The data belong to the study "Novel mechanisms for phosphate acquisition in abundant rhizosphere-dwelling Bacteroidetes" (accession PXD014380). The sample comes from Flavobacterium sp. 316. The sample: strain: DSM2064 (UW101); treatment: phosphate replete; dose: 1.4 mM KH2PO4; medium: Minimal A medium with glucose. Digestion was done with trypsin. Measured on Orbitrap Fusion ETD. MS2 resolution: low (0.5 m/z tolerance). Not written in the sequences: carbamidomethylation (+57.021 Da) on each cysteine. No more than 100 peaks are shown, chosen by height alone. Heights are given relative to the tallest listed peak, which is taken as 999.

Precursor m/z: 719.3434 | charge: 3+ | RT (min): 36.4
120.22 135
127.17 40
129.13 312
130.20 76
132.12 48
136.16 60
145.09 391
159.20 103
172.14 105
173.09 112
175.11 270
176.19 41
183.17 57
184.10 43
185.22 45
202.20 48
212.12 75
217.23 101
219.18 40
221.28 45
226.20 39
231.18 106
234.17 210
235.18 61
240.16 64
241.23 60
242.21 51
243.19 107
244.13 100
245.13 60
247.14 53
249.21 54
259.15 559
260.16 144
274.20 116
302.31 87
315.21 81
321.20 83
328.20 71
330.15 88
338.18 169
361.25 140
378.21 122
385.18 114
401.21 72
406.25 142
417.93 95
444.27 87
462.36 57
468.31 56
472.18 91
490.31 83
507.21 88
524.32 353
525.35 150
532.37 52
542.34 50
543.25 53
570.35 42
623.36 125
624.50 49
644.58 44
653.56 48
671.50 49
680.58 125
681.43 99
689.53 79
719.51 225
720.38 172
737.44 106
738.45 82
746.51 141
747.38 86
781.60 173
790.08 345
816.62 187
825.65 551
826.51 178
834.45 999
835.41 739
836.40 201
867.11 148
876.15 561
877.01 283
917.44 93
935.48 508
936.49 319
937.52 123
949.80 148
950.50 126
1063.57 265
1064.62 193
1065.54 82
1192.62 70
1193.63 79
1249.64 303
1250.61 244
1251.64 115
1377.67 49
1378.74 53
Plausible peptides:
* SGNFTASNQGEKTPNVWYR | confident
Mods: none | Molecular formula: C94H138N28O31 | Intensity explained: 55% | Bond coverage: 17 of 18 | Neutral mass: 2155.008 Da | Order not fixed by the main ion series: S1-G2
Annotation:
  175.11 y(1)
  338.18 y(2)
  524.32 y(3)
  623.36 y(4)
  737.44 y(5)
  834.45 y(6)
  417.93 y(6) 2+
  935.48 y(7)
  468.31 y(7) 2+
  1063.57 y(8)
  532.37 y(8) 2+
  1192.62 y(9)
  1249.64 y(10)
  1377.67 y(11)
  689.53 y(11) 2+
  746.51 y(12) 2+
  790.08 y(13) 2+
  825.65 y(14) 2+
  876.15 y(15) 2+
  949.80 y(16) 2+
  145.09 b(2)
  259.15 b(3)
  406.25 b(4)
  507.21 b(5)
  321.20 y(2)-NH3
  917.44 y(7)-H2O
  867.11 y(15)-H2O 2+
  231.18 a(3)
  378.21 a(4)
  120.22 imm F
  136.16 imm Y
  159.20 imm W
  525.35 y(3) isotope
  624.50 y(4) isotope
  936.49 y(7) isotope
  1064.62 y(8) isotope
  1250.61 y(10) isotope